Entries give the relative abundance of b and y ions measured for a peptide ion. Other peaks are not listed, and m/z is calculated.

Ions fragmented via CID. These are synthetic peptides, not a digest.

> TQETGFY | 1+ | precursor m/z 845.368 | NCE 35
329.15 = 0.03 (y_2)
359.16 = 0.08 (b_3)
460.20 = 0.11 (b_4)
487.22 = 0.18 (y_4)
517.23 = 0.12 (b_5)
616.26 = 0.14 (y_5)
664.29 = 1.00 (b_6)
744.32 = 0.01 (y_6)

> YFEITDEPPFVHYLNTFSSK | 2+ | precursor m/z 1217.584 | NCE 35
440.18 = 0.06 (b_3)
468.25 = 0.03 (y_4)
553.27 = 0.02 (b_4)
569.29 = 0.04 (y_5)
654.31 = 0.01 (b_5)
671.84 = 0.01 (y_11++)
683.34 = 0.05 (y_6)
769.34 = 0.15 (b_6)
796.42 = 0.07 (y_7)
833.42 = 0.02 (y_14++)
890.93 = 0.04 (y_15++)
898.38 = 0.09 (b_7)
941.45 = 0.06 (y_16++)
959.48 = 0.14 (y_8)
995.44 = 0.03 (b_8)
998.00 = 0.09 (y_17++)
1062.52 = 0.05 (y_18++)
1092.49 = 0.02 (b_9)
1096.54 = 0.30 (y_9)
1101.01 = 0.02 (b_18++)
1136.05 = 0.02 (y_19++)
1144.53 = 0.05 (b_19++)
1195.61 = 0.19 (y_10)
1239.56 = 0.02 (b_10)
1338.63 = 0.05 (b_11)
1342.68 = 0.03 (y_11)
1439.73 = 0.09 (y_12)
1475.68 = 0.06 (b_12)
1536.78 = 1.00 (y_13)
1638.75 = 0.05 (b_13)
1665.83 = 0.22 (y_14)
1751.83 = 0.07 (b_14)
1780.85 = 0.08 (y_15)
1865.87 = 0.02 (b_15)
1881.90 = 0.10 (y_16)
1966.92 = 0.02 (b_16)

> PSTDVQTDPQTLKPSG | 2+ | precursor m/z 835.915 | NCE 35
260.12 = 0.22 (y_3)
286.14 = 0.02 (b_3)
388.22 = 0.50 (y_4)
401.17 = 0.26 (b_4)
414.23 = 0.01 (y_8++)
471.75 = 0.02 (y_9++)
500.24 = 0.27 (b_5)
501.30 = 0.11 (y_5)
586.30 = 0.04 (y_11++)
602.35 = 0.22 (y_6)
628.29 = 0.28 (b_6)
635.84 = 0.03 (y_12++)
693.35 = 0.03 (y_13++)
729.34 = 0.14 (b_7)
730.41 = 0.08 (y_7)
743.87 = 0.05 (y_14++)
754.88 = 0.06 (b_14++)
787.39 = 0.05 (y_15++)
798.40 = 0.22 (b_15++)
827.46 = 1.00 (y_8)
844.37 = 0.62 (b_8)
941.42 = 0.03 (b_9)
942.49 = 0.26 (y_9)
1043.54 = 0.40 (y_10)
1069.48 = 0.17 (b_10)
1170.53 = 0.12 (b_11)
1171.60 = 0.40 (y_11)
1270.66 = 0.20 (y_12)
1283.61 = 0.56 (b_12)
1385.69 = 0.05 (y_13)
1411.71 = 0.52 (b_13)
1486.74 = 0.02 (y_14)

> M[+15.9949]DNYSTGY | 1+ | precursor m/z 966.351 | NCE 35
340.15 = 0.02 (y_3)
377.11 = 0.13 (b_3)
427.18 = 0.02 (y_4)
540.18 = 1.00 (b_4)
590.25 = 0.11 (y_5)
627.21 = 0.26 (b_5)
704.29 = 0.18 (y_6)
728.26 = 0.27 (b_6)
785.28 = 0.19 (b_7)

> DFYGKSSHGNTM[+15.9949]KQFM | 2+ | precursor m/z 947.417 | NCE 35
426.17 = 0.02 (b_3)
483.19 = 0.02 (b_4)
486.72 = 0.02 (y_8++)
553.28 = 0.02 (y_4)
611.28 = 0.01 (b_5)
671.28 = 0.01 (b_12++)
698.31 = 0.02 (b_6)
700.32 = 0.01 (y_5)
706.33 = 0.05 (y_12++)
734.84 = 0.04 (y_13++)
735.33 = 0.04 (b_13++)
785.35 = 0.03 (b_7)
799.36 = 0.12 (b_14++)
801.36 = 0.03 (y_6)
816.37 = 0.08 (y_14++)
872.89 = 0.24 (b_15++)
889.90 = 0.21 (y_15++)
915.41 = 1.00 (y_7)
922.41 = 0.06 (b_8)
972.43 = 0.03 (y_8)
979.43 = 0.02 (b_9)
1093.47 = 0.04 (b_10)
1109.49 = 0.03 (y_9)
1194.52 = 0.03 (b_11)
1196.52 = 0.03 (y_10)
1283.55 = 0.05 (y_11)
1341.55 = 0.02 (b_12)
1468.67 = 0.01 (y_13)
1469.65 = 0.04 (b_13)

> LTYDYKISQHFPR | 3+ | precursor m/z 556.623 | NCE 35
215.14 = 0.06 (b_2)
272.17 = 0.02 (y_2)
278.65 = 0.02 (y_4++)
386.20 = 0.01 (y_6++)
419.24 = 0.03 (y_3)
442.74 = 0.03 (y_7++)
493.23 = 0.03 (b_4)
506.79 = 0.04 (y_8++)
588.32 = 0.11 (y_9++)
625.31 = 0.02 (b_10++)
645.83 = 0.17 (y_10++)
684.36 = 0.01 (y_5)
698.85 = 0.01 (b_11++)
727.36 = 1.00 (y_11++)
771.39 = 0.02 (y_6)
777.89 = 0.27 (y_12++)
884.47 = 0.01 (y_7)

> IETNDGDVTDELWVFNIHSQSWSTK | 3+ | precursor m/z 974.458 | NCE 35
335.19 = 0.01 (y_3)
344.18 = 0.03 (b_3)
458.22 = 0.02 (b_4)
480.73 = 0.03 (y_8++)
537.27 = 0.02 (y_9++)
573.25 = 0.05 (b_5)
594.29 = 0.05 (y_10++)
608.30 = 0.03 (y_5)
667.83 = 0.13 (y_11++)
717.36 = 0.14 (y_12++)
736.36 = 0.05 (y_6)
745.30 = 0.05 (b_7)
810.40 = 0.16 (y_13++)
823.39 = 0.10 (y_7)
844.37 = 0.05 (b_8)
866.94 = 0.10 (y_14++)
931.47 = 0.17 (y_15++)
945.42 = 0.04 (b_9)
960.45 = 0.11 (y_8)
988.98 = 0.12 (y_16++)
1039.50 = 0.74 (y_17++)
1049.99 = 0.02 (b_18++)
1060.44 = 0.02 (b_10)
1073.54 = 0.02 (y_9)
1089.04 = 0.40 (y_18++)
1093.51 = 0.01 (b_19++)
1146.55 = 0.16 (y_19++)
1175.06 = 0.73 (y_20++)
1187.58 = 0.05 (y_10)
1189.49 = 0.02 (b_11)
1232.57 = 0.40 (y_21++)
1289.60 = 0.30 (y_22++)
1302.57 = 0.02 (b_12)
1334.65 = 0.06 (y_11)
1337.61 = 0.01 (b_23++)
1340.12 = 1.00 (y_23++)
1404.64 = 0.04 (y_24++)
1433.72 = 0.01 (y_12)
1488.65 = 0.02 (b_13)
1619.80 = 0.02 (y_13)

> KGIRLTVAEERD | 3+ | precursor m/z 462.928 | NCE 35
290.15 = 0.02 (y_2)
310.14 = 0.04 (y_5++)
384.76 = 0.04 (b_7++)
419.19 = 0.21 (y_3)
420.28 = 0.04 (b_8++)
484.80 = 0.04 (b_9++)
544.79 = 0.01 (y_9++)
548.23 = 0.09 (y_4)
549.32 = 0.04 (b_10++)
601.33 = 0.04 (y_10++)
619.27 = 0.15 (y_5)
629.84 = 1.00 (y_11++)
718.34 = 0.03 (y_6)

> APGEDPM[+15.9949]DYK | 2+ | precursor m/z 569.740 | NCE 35
169.10 = 0.01 (b_2)
226.12 = 0.01 (b_3)
310.18 = 0.51 (y_2)
355.16 = 0.07 (b_4)
425.20 = 0.03 (y_3)
470.19 = 0.34 (b_5)
485.69 = 0.02 (y_8++)
534.22 = 1.00 (y_9++)
669.29 = 0.54 (y_5)
714.28 = 0.02 (b_7)
784.32 = 0.19 (y_6)
829.30 = 0.59 (b_8)
913.36 = 0.04 (y_7)
970.38 = 0.29 (y_8)
992.37 = 0.04 (b_9)
1067.44 = 0.01 (y_9)

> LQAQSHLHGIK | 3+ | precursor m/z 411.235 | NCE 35
242.15 = 0.10 (b_2)
313.19 = 0.01 (b_3)
389.71 = 0.01 (b_7++)
396.23 = 0.02 (y_7++)
454.28 = 0.01 (y_4)
460.26 = 0.02 (y_8++)
486.75 = 0.05 (b_9++)
495.78 = 1.00 (y_9++)
543.30 = 0.04 (b_10++)
559.81 = 0.22 (y_10++)
567.36 = 0.03 (y_5)
791.45 = 0.01 (y_7)

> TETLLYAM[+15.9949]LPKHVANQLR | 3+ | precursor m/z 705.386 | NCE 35
231.10 = 0.05 (b_2)
288.20 = 0.01 (y_2)
332.15 = 0.04 (b_3)
419.24 = 0.02 (y_7++)
445.23 = 0.03 (b_4)
530.30 = 0.04 (y_4)
531.81 = 0.06 (y_9++)
558.31 = 0.06 (b_5)
588.35 = 0.07 (y_10++)
601.34 = 0.08 (y_5)
639.34 = 0.01 (b_11++)
661.87 = 0.15 (y_11++)
697.39 = 0.23 (y_12++)
700.41 = 0.03 (y_6)
721.38 = 0.03 (b_6)
757.41 = 0.08 (b_13++)
778.92 = 1.00 (y_13++)
792.41 = 0.02 (b_7)
835.46 = 0.71 (y_14++)
837.47 = 0.06 (y_7)
849.95 = 0.01 (b_15++)
892.01 = 0.31 (y_15++)
939.45 = 0.02 (b_8)
942.53 = 0.81 (y_16++)
965.56 = 0.02 (y_8)
970.52 = 0.03 (b_17++)
1062.62 = 0.02 (y_9)